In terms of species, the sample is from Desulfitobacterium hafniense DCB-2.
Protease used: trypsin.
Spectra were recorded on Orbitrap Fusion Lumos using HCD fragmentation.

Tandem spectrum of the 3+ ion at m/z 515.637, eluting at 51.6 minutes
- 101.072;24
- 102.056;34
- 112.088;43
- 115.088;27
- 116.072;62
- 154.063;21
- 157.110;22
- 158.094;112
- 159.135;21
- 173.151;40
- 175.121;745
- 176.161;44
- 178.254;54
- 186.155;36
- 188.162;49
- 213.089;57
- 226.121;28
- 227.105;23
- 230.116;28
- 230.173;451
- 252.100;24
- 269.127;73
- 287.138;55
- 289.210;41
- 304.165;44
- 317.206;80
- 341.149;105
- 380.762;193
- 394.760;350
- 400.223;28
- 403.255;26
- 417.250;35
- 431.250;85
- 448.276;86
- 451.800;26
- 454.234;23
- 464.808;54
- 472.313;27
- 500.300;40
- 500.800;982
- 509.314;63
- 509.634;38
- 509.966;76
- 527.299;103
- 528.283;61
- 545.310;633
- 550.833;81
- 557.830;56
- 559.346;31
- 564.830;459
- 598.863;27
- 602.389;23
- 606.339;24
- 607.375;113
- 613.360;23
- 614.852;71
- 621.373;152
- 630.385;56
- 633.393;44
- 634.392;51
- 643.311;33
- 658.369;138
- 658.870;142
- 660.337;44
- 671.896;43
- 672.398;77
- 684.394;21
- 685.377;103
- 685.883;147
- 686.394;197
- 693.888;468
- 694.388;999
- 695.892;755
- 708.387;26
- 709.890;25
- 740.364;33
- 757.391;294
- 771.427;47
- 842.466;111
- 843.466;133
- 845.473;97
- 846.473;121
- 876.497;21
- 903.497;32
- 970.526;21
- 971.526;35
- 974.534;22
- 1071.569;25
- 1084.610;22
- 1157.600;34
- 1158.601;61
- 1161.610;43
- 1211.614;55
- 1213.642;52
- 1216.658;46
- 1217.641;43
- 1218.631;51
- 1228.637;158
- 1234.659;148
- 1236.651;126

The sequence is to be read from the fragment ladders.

The neutral mass of the precursor (m/z 515.637, 3+) is 1543.889 Da.

From the C-terminus, the y series, with water plus one proton (19.018) as its origin:
y1 175.121: +156.103 = R
y2 304.165: +129.044 = E
y3 417.250: +113.085 = L/I
y4 545.310: +128.060 = Q
y5 660.337: +115.027 = D
y6 757.391: +97.054 = P
What is left from the last y ion to MH+: 787.51 = an unread stretch

Beginning at a proton (1.007), read the b ions from the N-terminus:
b1 317.206: +316.199 = S with the terminal +229.16
b2 431.250: +114.044 = N

From b 431.250, y 757.391 and the neutral mass: 357.26 = K(+229.16)

The sequence assigned to this spectrum is [TMT6plex]-SNK[TMT6plex]PDQLER, and its computed mass is 1543.872 Da. These steps cannot tell L from I.

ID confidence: firm
Peak assignments: 101.072: immonium Q, 102.056: immonium E, 112.088: immonium R-NH3, 157.110: y1-H2O, 158.094: y1-NH3, 175.121: y1, 213.089: int. PD, 230.173: whole tag, 287.138: y2-NH3, 289.210: a1, 304.165: y2, 317.206: b1, 341.149: int. PDQ, 394.760: b3(2+), 400.223: y3-NH3, 403.255: a2, 417.250: y3, 431.250: b2, 454.234: int. PDQL, 472.313: int. NK[TMT6plex], 500.800: b5(2+), 509.634: prec-H2O(3+), 509.966: prec-NH3(3+), 527.299: y4-H2O, 528.283: y4-NH3, 545.310: y4, 557.830: y7(2+), 564.830: b6(2+), 606.339: y8-NH3(2+), 614.852: y8(2+), 621.373: b7(2+), 643.311: y5-NH3, 660.337: y5, 684.394: int. NK[TMT6plex]PD, 740.364: y6-NH3, 757.391: y6